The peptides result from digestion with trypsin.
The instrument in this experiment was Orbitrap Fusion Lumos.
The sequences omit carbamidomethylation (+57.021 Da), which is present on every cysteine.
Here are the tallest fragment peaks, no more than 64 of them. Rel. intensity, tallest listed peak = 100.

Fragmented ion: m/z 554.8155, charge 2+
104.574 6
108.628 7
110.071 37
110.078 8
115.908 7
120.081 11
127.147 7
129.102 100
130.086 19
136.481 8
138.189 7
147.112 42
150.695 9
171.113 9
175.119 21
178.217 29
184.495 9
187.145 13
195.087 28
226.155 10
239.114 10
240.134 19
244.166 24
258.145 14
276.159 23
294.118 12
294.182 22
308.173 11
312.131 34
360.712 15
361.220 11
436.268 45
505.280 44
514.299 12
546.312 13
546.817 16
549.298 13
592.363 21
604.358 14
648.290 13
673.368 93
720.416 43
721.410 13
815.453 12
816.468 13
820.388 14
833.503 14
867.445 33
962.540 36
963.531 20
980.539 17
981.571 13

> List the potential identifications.
KIGHPAPNFK (confidence 99%)

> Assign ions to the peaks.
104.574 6 none
108.628 7 none
110.071 37 imm(H)
110.078 8 none
115.908 7 none
120.081 11 imm(F)
127.147 7 none
129.102 100 y1-H2O
130.086 19 y1-NH3
136.481 8 none
138.189 7 none
147.112 42 y1
150.695 9 none
171.113 9 internal-IG
175.119 21 none
178.217 29 none
184.495 9 none
187.145 13 none
195.087 28 internal-GH
226.155 10 none
239.114 10 none
240.134 19 none
244.166 24 none
258.145 14 none
276.159 23 none
294.118 12 none
294.182 22 y2
308.173 11 internal-IGH
312.131 34 none
360.712 15 none
361.220 11 none
436.268 45 b4
505.280 44 y4
514.299 12 none
546.312 13 p-NH3++
546.817 16 p-NH3++ isotope
549.298 13 none
592.363 21 none
604.358 14 b6
648.290 13 none
673.368 93 y6
720.416 43 none
721.410 13 none
815.453 12 b8
816.468 13 none
820.388 14 none
833.503 14 none
867.445 33 y8
962.540 36 b9
963.531 20 none
980.539 17 y9
981.571 13 none

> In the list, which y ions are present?
y1, y2, y4, y6, y8 and y9.